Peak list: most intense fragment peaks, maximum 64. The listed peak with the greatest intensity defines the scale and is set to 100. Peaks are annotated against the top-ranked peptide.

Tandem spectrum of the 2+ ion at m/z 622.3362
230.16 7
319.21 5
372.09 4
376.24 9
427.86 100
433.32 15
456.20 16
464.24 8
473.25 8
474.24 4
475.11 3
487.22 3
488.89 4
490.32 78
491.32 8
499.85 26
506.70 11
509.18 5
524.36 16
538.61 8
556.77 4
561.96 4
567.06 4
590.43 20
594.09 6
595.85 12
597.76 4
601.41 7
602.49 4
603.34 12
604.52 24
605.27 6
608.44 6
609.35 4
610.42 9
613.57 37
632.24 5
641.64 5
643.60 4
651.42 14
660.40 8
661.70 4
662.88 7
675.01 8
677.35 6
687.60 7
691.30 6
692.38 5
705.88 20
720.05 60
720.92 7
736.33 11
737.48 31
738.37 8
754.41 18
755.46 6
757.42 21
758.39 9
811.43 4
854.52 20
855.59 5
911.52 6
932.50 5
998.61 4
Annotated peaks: 376.24 (y1 +K(tmt)), 433.32 (y2 +G), 490.32 (y3 +G), 603.34 (y4 +L), 660.40 (y5 +G), 757.42 (y6 +P), 854.52 (y7 +P), 427.86 (y7++), 911.52 (y8 +G), 456.20 (y8++), 998.61 (y9 +S), 499.85 (y9++), 556.77 (y10++ +N), 487.22 (b5), 754.41 (b8 +PGL), 811.43 (b9 +G), 473.25 (y3-NH3), 372.09 (b4-H2O), 736.33 (b8-H2O), 613.57 (prec-H2O++), 491.32 (y3 iso1), 755.46 (b8 iso1), 758.39 (y6 iso1), 855.59 (y7 iso1)
Plausible peptides:
1) MNSGPPGLGGK(tmt): 0.99
Bond coverage: 10 of 10 | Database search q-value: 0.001 | Neutral mass: 1242.658 Da

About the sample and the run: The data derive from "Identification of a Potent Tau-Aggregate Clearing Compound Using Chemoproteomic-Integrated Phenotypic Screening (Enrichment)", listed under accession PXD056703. Source organism: Homo sapiens. Live SH-SY5Y cells treated with probe (5 µM) ± competitor (25 µM) 30 min; lysis, CuAAC click to biotin-azide, MeOH/CHCl3 precipitation, reduction/alkylation, streptavidin enrichment, on-bead trypsin digestion, TMT labelling, fractionation; Orbitrap Fusion Lumos. Sample details: strain: SH-SY5Y; material: cell lysate; extract: streptavidin enrichment of probe-labelled proteins. The digesting enzyme was trypsin. Acquisition: CID on Orbitrap Fusion Lumos. Expect fragment mass errors of up to 0.5 m/z.